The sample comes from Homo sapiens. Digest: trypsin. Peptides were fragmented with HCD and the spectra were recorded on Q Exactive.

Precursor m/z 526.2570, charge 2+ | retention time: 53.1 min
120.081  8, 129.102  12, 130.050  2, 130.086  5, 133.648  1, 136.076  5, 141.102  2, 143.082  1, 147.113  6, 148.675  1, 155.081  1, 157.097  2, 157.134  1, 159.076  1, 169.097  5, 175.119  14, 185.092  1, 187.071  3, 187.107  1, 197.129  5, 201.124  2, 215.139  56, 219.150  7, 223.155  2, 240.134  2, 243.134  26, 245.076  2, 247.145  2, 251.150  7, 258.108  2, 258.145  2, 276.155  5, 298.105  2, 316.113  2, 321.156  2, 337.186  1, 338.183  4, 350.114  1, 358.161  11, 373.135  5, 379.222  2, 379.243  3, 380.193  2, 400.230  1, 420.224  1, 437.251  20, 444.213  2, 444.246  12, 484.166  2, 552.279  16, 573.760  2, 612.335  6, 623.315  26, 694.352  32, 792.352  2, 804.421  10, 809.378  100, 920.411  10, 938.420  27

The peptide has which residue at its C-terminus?
R (arginine).

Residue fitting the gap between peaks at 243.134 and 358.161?
Observed difference: 115.027. Matching residue: aspartate (D). Residue mass: 115.027.

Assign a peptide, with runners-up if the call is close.
LEDAADVYR
ID confidence: secure, 99%

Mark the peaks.
136.076 is Y immonium, 143.082 is internal-AA, 159.076 is internal-DA-CO, 175.119 is y1, 187.071 is internal-DA, 215.139 is a2, 243.134 is b2, 245.076 is internal-ED, 258.108 is internal-DAA, 298.105 is internal-EDA-H2O, 316.113 is internal-EDA, 321.156 is y2-NH3, 338.183 is y2, 358.161 is b3, 373.135 is internal-DAAD, 420.224 is y3-NH3, 437.251 is y3, 552.279 is y4, 623.315 is y5, 694.352 is y6, 792.352 is y7-NH3, 809.378 is y7, 920.411 is y8-H2O, 938.420 is y8

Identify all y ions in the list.
y1, y2, y3, y4, y5, y6, y7 and y8.

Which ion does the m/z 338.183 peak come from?
At m/z 338.183: y2, corresponding to the last 2 residues (YR), charge 1+.